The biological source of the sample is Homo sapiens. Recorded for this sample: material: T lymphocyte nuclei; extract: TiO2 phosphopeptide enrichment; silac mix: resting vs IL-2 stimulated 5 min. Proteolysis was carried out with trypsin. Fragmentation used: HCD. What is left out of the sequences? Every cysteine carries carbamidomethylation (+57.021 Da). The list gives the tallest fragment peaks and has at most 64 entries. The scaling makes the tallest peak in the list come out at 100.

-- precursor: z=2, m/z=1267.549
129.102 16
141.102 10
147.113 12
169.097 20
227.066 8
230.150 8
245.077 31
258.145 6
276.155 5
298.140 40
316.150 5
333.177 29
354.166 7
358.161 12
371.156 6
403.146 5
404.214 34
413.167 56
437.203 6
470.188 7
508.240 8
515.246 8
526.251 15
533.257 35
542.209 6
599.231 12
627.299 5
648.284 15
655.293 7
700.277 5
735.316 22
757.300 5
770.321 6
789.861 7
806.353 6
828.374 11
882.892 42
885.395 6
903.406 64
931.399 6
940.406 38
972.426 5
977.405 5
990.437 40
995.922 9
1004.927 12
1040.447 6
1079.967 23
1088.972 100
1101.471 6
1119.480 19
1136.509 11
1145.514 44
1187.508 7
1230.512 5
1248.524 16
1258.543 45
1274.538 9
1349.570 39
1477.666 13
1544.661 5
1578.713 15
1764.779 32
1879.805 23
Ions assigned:
y1: 147.113
y2: 276.155
y3: 333.177
y4: 404.214
y5: 533.257
y6: 648.284
y7: 735.316
y8: 806.353
y9: 903.406
y10: 990.437
y11: 1119.480
y12: 1248.524
y13: 1349.570
y14: 1477.666
y15: 1578.713
y15(2+): 789.861
y17: 1764.779
y17(2+): 882.892
y18: 1879.805
y18(2+): 940.406
y19(2+): 1004.927
y20(2+): 1040.447
y21(2+): 1088.972
y22(2+): 1145.514
b2: 245.077
b3: 358.161
b5: 526.251
b6: 655.293
b7: 770.321
b14: 1544.661
b21(2+): 1101.471
y1-H2O: 129.102
y2-H2O: 258.145
y3-NH3: 316.150
y5-H2O: 515.246
y9-H2O: 885.395
y10-H2O: 972.426
y12-H2O: 1230.512
y18-H2O(2+): 931.399
y19-H2O(2+): 995.922
y21-H2O(2+): 1079.967
y22-H2O(2+): 1136.509
b2-H2O: 227.066
b4-H2O: 437.203
b5-H2O: 508.240
a6: 627.299
parent-H2O(2+): 1258.543
internal-PA-CO: 141.102
internal-PA: 169.097
internal-TK: 230.150
internal-PAE: 298.140
internal-PASD: 371.156
internal-N[Deamidated]GET: 403.146
internal-PAEN[Deamidated]: 413.167
internal-PAEN[Deamidated]G: 470.188
internal-PAEN[Deamidated]GE: 599.231
Rank 1: EDLPAEN[Deamidated]GETKTEESPASDEAGEK, firm
Modifications: deamidation on N7
Elemental formula: C102H160N26O49
Calculated mass: 2533.0827 Da
Explained intensity: 95%
Bonds covered: 21 of 23
From protein: Non-histone chromosomal protein HMG-14 (HMGN1, P05114)
Position in protein: 72-95
Species: Homo sapiens